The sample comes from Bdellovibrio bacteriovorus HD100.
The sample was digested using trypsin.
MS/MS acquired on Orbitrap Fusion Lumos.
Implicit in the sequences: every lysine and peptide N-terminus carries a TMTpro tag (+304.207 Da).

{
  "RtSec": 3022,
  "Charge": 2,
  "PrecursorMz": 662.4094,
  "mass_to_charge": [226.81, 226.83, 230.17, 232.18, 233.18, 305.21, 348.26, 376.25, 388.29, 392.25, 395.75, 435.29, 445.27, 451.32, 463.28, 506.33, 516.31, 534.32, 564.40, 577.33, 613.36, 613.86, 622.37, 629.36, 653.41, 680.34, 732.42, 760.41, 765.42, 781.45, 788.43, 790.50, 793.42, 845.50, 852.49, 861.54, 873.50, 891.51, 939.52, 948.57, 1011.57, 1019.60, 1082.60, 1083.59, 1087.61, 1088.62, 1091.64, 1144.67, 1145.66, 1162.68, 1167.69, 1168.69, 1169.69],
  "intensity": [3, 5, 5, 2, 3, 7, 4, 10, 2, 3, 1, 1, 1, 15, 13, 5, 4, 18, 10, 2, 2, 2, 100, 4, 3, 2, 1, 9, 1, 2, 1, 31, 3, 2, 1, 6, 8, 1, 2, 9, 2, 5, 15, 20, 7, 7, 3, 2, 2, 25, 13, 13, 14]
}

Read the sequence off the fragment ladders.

Neutral mass 1322.804 Da (precursor m/z 662.4094, 2+).

y fragments, read from the C-terminus, starting with one water and one proton (19.018):
y1 451.32: +432.30 = K(+304.21)
y2 564.40: +113.08 = L/I
y4 790.50: +226.10 = a gap that fits E + P (order open)
y5 861.54: +71.04 = A
y6 948.57: +87.03 = S
From the last y ion to the intact peptide (MH+): 375.24 = A with the terminal +304.21

With a proton (1.007) as the starting point, the b ladder from the N-terminus reads:
b1 376.25: +375.24 = A with the terminal +304.21
b2 463.28: +87.03 = S
b3 534.32: +71.04 = A
b5 760.41: +226.09 = a gap that fits E + P (order open)
b6 873.50: +113.09 = L/I
Last b -> MH+ - H2O (whole peptide): 432.30 = K(+304.21)

Putting the steps together: ASA[226.09 Da]LK. This is not a full sequence. Leu and Ile weigh the same, so both are written L.

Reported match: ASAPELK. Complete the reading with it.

226.09: PE, 226.095 by calculation
Peptide mass: 1322.805 Da (calculated).

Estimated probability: 98%
Annotated peaks: 305.21 (intact tag) | 348.26 (a1) | 376.25 (b1) | 395.75 (y4++) | 435.29 (a2) | 445.27 (b2-H2O) | 451.32 (y1) | 463.28 (b2) | 506.33 (a3) | 516.31 (b3-H2O) | 534.32 (b3) | 564.40 (y2) | 613.36 (b4-H2O) | 653.41 (precursor-H2O++) | 732.42 (a5) | 760.41 (b5) | 790.50 (y4) | 845.50 (a6) | 861.54 (y5) | 873.50 (b6) | 948.57 (y6)